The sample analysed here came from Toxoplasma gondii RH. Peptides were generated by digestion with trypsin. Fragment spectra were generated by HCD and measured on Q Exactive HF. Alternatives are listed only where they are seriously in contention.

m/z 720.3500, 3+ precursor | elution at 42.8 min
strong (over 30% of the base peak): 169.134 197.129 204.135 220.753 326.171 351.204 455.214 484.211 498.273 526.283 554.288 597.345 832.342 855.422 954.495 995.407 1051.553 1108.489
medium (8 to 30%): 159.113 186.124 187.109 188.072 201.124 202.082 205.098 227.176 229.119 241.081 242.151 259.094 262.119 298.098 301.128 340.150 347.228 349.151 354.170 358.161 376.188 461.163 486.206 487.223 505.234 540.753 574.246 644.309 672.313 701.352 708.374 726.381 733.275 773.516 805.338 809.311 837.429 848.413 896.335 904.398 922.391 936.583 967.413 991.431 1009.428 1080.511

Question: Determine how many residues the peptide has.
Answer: 18 residues.

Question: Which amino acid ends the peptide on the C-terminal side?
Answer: K, that is, lysine.

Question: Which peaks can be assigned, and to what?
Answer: a2+ (159.113), int(PV-CO) (169.134), y2-H2O+ (186.124), b2+ (187.109), int(PV) (197.129), int(VE-CO) (201.124), int(SN) (202.082), y2+ (204.135), int(FG) (205.098), int(VE) (229.119), int(EE-H2O) (241.081), int(EE) (259.094), int(HC(cam)) (298.098), int(YH) (301.128), int(PVE) (326.171), int(VEE-H2O) (340.150), int(NAY) (349.151), y3+ (351.204), int(VEE) (358.161), int(EVF) (376.188), int(PVEE) (455.214), int(YHC(cam)) (461.163), y4+ (498.273), int(EEVF) (505.234), y9++ (526.283), int(HC(cam)YL) (574.246), y5+ (597.345), b6+ (672.313), int(PVEEVF) (701.352), y6-H2O+ (708.374), y6+ (726.381), b7+ (832.342), y7+ (855.422), y8+ (954.495), a8+ (967.413), b8+ (995.407), y9+ (1051.553), b9+ (1108.489)

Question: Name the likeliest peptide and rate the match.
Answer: VSNAYHC(cam)YLPVEEVFFGK
Reliability: 99%

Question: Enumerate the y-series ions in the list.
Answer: y2, y3, y4, y5, y6, y7, y8 and y9.

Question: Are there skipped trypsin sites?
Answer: None present.